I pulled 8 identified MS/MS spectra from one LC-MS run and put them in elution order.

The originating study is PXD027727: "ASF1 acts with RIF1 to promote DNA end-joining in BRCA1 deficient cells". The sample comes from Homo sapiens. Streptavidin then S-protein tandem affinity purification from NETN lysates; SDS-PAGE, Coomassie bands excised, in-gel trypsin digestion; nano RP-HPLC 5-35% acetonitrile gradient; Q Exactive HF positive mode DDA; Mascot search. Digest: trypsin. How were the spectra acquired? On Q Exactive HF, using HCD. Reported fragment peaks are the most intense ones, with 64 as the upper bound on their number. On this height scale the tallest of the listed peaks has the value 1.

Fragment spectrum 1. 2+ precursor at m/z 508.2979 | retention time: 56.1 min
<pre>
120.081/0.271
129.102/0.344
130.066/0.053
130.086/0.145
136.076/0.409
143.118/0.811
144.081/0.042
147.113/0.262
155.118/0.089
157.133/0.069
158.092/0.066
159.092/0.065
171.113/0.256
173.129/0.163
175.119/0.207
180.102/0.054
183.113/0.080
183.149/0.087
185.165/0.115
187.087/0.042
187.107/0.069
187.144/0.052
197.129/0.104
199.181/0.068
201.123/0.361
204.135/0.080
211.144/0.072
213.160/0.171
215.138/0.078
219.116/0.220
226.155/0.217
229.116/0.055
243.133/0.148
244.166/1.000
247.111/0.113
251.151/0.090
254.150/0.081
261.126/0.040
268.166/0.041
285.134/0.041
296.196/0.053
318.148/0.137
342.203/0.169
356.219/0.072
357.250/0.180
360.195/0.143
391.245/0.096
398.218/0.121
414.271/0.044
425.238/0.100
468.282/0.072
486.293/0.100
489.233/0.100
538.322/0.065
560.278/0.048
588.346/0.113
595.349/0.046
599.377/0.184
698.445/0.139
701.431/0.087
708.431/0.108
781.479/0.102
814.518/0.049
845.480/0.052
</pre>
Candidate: GLM[Oxidation]VLELPK
How sure: 0.99
Lower-ranked matches: none
PTMs: oxidation on M3
Cleavages seen: 7 of 8
From protein: Nuclear pore complex protein Nup88 (NUP88, Q99567)
Residues: 130-138
Precursor neutral mass: 1014.581 Da
Peak annotations:
mz,ion
244.166,y2
143.118,a2
129.102,y1-18
147.113,y1
171.113,b2
226.155,y2-18
599.377,y5
357.250,y3
342.203,internal VLE
130.086,y1-17
360.195,internal LM[Oxidation]V
698.445,y6
318.148,b3
708.431,b7-64
781.479,y7-64
486.293,y4
254.150,b3-64
468.282,y4-18
356.219,internal LEL
845.480,y7
595.349,b6-64

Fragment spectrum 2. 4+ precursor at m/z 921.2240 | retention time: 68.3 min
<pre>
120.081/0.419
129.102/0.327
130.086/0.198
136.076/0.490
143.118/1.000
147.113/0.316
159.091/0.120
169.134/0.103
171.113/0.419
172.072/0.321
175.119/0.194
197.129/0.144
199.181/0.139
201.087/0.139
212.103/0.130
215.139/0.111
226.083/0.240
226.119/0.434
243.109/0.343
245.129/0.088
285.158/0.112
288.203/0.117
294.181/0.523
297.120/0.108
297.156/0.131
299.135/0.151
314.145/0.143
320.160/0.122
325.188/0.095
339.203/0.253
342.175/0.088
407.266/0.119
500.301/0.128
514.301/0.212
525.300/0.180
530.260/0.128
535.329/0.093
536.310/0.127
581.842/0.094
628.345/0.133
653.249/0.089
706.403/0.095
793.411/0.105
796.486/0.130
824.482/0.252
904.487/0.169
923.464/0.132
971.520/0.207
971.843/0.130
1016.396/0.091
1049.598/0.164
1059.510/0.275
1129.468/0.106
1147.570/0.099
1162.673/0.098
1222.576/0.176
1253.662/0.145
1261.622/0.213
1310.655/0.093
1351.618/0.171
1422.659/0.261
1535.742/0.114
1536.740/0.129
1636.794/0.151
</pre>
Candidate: AVNGAENDPFVRPNLPQLLTLAEYHEQEEIFK
How sure: 0.90
Lower-ranked matches: none
PTMs: none
Cleavages seen: 14 of 31
From protein: Serine/threonine-protein kinase tousled-like 1 (TLK1, Q9UKI8)
Residues: 373-404
Precursor neutral mass: 3680.867 Da
Peak annotations:
mz,ion
143.118,a2
294.181,y2
136.076,imm. Y
226.119,internal PQ
120.081,imm. F
171.113,b2
243.109,internal NGA
129.102,y1-18
172.072,internal NG
147.113,y1
1059.510,y8
1422.659,y11
339.203,internal LPQ
130.086,y1-17
1222.576,y9
1351.618,y10
1636.794,y13
197.129,internal LT-18
201.087,internal AE
923.464,y15-17^2
212.103,internal PN
1536.740,y12+i
500.301,internal PFVR
530.260,y8^2
536.310,y4
407.266,y3
1535.742,y12
285.158,b3
215.139,internal LT
793.411,y6
325.188,internal PNL
342.175,b4
245.129,internal PF

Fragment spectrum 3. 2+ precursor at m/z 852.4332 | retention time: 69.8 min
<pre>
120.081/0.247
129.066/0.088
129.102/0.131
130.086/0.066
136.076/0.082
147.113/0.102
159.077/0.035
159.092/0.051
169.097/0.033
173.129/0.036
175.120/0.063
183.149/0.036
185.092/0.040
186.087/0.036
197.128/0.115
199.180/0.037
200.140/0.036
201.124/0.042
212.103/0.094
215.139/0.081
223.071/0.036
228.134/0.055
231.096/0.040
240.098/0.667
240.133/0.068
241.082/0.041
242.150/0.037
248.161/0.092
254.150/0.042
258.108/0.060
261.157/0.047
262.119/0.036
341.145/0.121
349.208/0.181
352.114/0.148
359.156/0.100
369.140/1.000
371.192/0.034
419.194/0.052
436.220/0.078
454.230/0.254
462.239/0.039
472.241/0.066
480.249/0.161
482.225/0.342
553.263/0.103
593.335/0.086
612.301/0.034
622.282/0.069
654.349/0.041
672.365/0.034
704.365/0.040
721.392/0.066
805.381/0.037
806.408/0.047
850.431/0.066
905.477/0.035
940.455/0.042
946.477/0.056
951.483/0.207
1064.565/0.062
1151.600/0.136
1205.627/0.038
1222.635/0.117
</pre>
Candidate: [Gln->pyro-Glu]-QQEIASITEQLMTTK
How sure: 0.99
Lower-ranked matches: none
PTMs: cyclisation to pyroglutamate on the N-terminus
Cleavages seen: 13 of 14
From protein: Telomere-associated protein RIF1 (RIF1, Q5UIP0)
Residues: 218-232
Precursor neutral mass: 1702.852 Da
Peak annotations:
mz,ion
369.140,b3
240.098,b2
482.225,b4
454.230,a4
951.483,y8
349.208,y3
480.249,y4
352.114,b3-17
1151.600,y10
129.102,y1-18
341.145,a3
1222.635,y11
197.128,internal IT-18
553.263,b5
147.113,y1
359.156,internal TEQ
212.103,a2
248.161,y2
593.335,y5
215.139,internal IT
622.282,b6-18
721.392,y6
850.431,y7
130.086,y1-17
472.241,internal ITEQ
1064.565,y9
258.108,internal QE
201.124,internal SI
231.096,internal TE
704.365,y6-17
462.239,y4-18
242.150,internal QL
173.129,internal SI-28
223.071,b2-17
159.077,internal AS
371.192,internal QEI

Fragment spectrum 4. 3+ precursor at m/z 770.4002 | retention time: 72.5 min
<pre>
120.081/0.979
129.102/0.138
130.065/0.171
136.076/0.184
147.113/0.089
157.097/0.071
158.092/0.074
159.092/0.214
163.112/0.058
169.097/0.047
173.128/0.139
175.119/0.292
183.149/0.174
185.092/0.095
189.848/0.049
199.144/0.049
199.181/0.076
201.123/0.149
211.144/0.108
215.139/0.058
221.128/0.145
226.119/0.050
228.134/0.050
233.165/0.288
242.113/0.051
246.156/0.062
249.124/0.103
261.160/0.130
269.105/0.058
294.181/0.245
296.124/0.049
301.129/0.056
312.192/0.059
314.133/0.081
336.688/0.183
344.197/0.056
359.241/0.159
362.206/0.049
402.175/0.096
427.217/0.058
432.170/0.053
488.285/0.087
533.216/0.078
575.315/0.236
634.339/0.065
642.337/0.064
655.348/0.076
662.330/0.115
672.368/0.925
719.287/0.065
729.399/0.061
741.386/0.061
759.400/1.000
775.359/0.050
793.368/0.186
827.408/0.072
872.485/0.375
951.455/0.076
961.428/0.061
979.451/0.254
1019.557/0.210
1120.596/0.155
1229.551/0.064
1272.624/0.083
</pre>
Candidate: FLTYHMWPLTFLSPSELAR
How sure: 0.99
Lower-ranked matches: none
PTMs: none
Cleavages seen: 15 of 18
From protein: Baculoviral IAP repeat-containing protein 2 (BIRC2, Q13490)
Residues: 188-206
Precursor neutral mass: 2308.179 Da
Peak annotations:
mz,ion
759.400,y7
120.081,imm. F
672.368,y6
872.485,y8
175.119,y1
233.165,a2
979.451,b7
294.181,internal PLT-18
575.315,y5
159.092,imm. W
1019.557,y9
793.368,b6
136.076,imm. Y
336.688,y6^2
183.149,internal PL-28
359.241,y3
1120.596,y10
201.123,internal LS
221.128,internal TF-28
173.128,internal LS-28
261.160,b2
662.330,b5
211.144,internal PL
249.124,internal TF
402.175,internal TYH
185.092,internal SP
488.285,y4
1272.624,b10-18
314.133,internal PSE
533.216,internal TYHM
951.455,a7
158.092,y1-17
157.097,internal SP-28
634.339,a5
246.156,y2
741.386,y7-18
312.192,internal PLT
215.139,internal LT
427.217,internal PSEL
269.105,internal HM
344.197,b3-18
301.129,internal YH
432.170,internal YHM
775.359,b6-18
296.124,internal PSE-18
362.206,b3

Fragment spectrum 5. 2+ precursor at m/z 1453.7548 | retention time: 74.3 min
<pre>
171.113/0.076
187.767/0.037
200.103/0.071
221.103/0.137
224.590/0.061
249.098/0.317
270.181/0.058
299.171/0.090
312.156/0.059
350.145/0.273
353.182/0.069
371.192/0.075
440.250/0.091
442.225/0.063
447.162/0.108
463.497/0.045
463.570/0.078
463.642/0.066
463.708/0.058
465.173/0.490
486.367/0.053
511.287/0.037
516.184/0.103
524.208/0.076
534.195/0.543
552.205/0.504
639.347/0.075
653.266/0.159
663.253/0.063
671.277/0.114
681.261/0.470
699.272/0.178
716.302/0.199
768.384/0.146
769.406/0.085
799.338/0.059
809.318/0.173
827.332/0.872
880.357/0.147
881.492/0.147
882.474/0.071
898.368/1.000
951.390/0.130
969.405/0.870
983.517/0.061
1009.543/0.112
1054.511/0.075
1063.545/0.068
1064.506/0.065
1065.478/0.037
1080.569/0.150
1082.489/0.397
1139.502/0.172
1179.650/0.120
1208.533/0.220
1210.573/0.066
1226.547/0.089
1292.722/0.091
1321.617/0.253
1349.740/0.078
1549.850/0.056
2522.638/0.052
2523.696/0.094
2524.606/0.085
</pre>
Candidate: [Gln->pyro-Glu]-QHTDSFQAALGSLPVDKAQELQAVLGLS
How sure: 0.90
Lower-ranked matches: none
PTMs: cyclisation to pyroglutamate on the N-terminus
Cleavages seen: 12 of 27
From protein: Importin-4 (IPO4, Q8TEX9)
Residues: 1054-1081
Precursor neutral mass: 2905.495 Da
Peak annotations:
mz,ion
898.368,b8
827.332,b7
969.405,b9
534.195,b5-18
552.205,b5
465.173,b4
681.261,b6-18
1082.489,b10
249.098,b2
350.145,b3
1321.617,b13-18
1208.533,b12-18
699.272,b6
809.318,b7-18
1139.502,b11
880.357,b8-18
768.384,b15^2
221.103,a2
951.390,b9-18
671.277,a6
447.162,b4-18
440.250,internal PVDK
299.171,internal QAV
1226.547,b12
171.113,internal LG
524.208,a5
639.347,internal PVDKAQ
371.192,internal QEL
200.103,internal QA
353.182,internal QEL-18
312.156,internal PVD
799.338,a7
270.181,internal VLG
1549.850,y15-18
511.287,internal PVDKA

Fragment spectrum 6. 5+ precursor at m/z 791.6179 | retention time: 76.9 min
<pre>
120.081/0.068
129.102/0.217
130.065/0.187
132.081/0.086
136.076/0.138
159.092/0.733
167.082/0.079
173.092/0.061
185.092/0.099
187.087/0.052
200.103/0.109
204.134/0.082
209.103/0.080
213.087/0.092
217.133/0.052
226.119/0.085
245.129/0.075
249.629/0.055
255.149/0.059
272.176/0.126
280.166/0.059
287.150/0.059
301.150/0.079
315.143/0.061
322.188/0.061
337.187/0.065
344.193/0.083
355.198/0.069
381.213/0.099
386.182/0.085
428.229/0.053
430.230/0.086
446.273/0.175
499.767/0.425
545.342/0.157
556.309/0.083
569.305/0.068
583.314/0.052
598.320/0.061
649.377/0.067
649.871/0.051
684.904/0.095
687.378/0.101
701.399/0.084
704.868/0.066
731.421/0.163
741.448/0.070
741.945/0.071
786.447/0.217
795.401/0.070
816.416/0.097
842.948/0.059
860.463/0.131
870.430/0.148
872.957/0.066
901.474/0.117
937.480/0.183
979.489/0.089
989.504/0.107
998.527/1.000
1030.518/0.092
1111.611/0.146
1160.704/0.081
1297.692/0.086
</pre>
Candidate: KNTPFLYDLVMTHALEWPSLTAQWLPDVTRPEGK
How sure: 0.90
Lower-ranked matches: none
PTMs: none
Cleavages seen: 15 of 33
From protein: Histone-binding protein RBBP4 (RBBP4, Q09028)
Residues: 26-59
Precursor neutral mass: 3953.053 Da
Peak annotations:
mz,ion
998.527,y9
159.092,imm. W
499.767,y9^2
786.447,y7
129.102,y1-18
937.480,b16^2
1111.611,y10
136.076,imm. Y
901.474,y8
200.103,internal AQ
687.378,y6
185.092,internal PS
816.416,b14^2
213.087,internal PD
1030.518,b17^2
979.489,b8
430.230,y4
1297.692,y11
226.119,b2-17
386.182,internal AQW
701.399,b6
556.309,y10^2
344.193,b3
204.134,y2
209.103,internal HA
167.082,internal PS-18
301.150,internal TAQ
245.129,internal PF
569.305,y5-17
120.081,imm. F
704.868,y12-17^2
872.957,b15^2
598.320,internal PSLTAQ
173.092,internal TA
315.143,internal QW
322.188,internal HAL
287.150,internal QW-28
428.229,internal QWL
217.133,internal PF-28
Likely also present: KPEPQVLAALLHALPLKEDLEEWVTIGR, 4+, precursor 792.20. Ions: b3 355.198, y4 446.273, y5 545.342, y6 731.421, y7 860.463, y8 989.504, b11 1160.704

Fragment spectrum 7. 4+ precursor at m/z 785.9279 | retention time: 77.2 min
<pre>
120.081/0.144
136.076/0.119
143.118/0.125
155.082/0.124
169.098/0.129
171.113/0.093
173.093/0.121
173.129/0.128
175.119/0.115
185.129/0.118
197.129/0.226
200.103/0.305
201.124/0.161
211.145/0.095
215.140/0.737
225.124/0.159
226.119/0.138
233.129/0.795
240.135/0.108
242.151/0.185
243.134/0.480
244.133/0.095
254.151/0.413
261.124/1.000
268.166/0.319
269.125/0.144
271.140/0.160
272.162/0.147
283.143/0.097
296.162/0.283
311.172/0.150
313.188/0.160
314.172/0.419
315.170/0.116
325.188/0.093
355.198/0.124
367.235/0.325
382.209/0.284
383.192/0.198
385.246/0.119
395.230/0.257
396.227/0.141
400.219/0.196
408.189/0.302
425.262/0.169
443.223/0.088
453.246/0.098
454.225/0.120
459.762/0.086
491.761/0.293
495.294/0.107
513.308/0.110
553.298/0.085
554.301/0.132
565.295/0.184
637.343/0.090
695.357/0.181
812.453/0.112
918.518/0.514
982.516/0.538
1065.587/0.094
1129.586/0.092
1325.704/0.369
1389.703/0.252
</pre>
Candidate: ELAVSALGAIATAAQASLLPYFPAIM[Oxidation]EHLR
How sure: 0.90
Lower-ranked matches: none
PTMs: oxidation on M26
Cleavages seen: 9 of 29
From protein: Importin-4 (IPO4, Q8TEX9)
Residues: 498-527
Precursor neutral mass: 3139.682 Da
Peak annotations:
mz,ion
215.140,a2
982.516,y8
918.518,y8-64
243.134,b2
314.172,b3
254.151,internal SAL-18
1325.704,y11-64
491.761,y8^2
296.162,b3-18
395.230,b4-18
1389.703,y11
400.219,internal QASL
242.151,internal ALG
565.295,y9^2
695.357,y11^2
425.262,y3
313.188,internal ALGA
271.140,internal AAQ
225.124,b2-18
272.162,internal SAL
120.081,imm. F
554.301,y4
385.246,internal ASLL
136.076,imm. Y
175.119,y1
812.453,b9
1065.587,y9-64
1129.586,y9
637.343,y5-64
459.762,y8-64^2
553.298,b6-18

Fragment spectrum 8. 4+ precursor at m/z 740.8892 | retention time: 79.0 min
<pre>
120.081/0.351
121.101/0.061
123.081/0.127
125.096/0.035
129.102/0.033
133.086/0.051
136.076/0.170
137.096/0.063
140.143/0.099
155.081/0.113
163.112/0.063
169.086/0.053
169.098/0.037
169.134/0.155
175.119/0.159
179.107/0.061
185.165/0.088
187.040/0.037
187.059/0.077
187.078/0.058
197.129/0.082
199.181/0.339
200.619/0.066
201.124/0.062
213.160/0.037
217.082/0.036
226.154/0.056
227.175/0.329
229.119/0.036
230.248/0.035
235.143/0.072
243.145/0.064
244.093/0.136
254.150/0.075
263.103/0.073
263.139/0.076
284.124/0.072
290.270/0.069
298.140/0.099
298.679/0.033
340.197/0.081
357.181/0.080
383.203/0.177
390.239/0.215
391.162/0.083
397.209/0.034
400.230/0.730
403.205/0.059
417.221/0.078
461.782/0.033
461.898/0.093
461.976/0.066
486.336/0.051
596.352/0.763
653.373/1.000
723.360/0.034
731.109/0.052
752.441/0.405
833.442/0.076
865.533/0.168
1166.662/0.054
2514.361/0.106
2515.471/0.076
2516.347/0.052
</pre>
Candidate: IIYVGSAESEEFDQILDSVLVGPVPAGR
How sure: 0.90
Lower-ranked matches: none
PTMs: none
Cleavages seen: 10 of 27
From protein: Histone chaperone ASF1B (ASF1B, Q9NVP2)
Residues: 42-69
Precursor neutral mass: 2959.528 Da
Peak annotations:
mz,ion
653.373,y7
596.352,y6
400.230,y4
752.441,y8
120.081,imm. F
199.181,a2
227.175,b2
390.239,b3
383.203,y4-17
136.076,imm. Y
865.533,y9
175.119,y1
169.134,internal PV-28
244.093,internal DQ
155.081,internal GP
185.165,internal VL-28
391.162,internal FDQ
197.129,internal PV
833.442,b8
263.139,internal YV
254.150,internal VGP
263.103,internal FD
235.143,internal YV-28
200.619,y4^2
201.124,internal LD-28
1166.662,y12
213.160,internal VL
169.098,internal PA
229.119,internal LD
217.082,internal ES
298.679,y6^2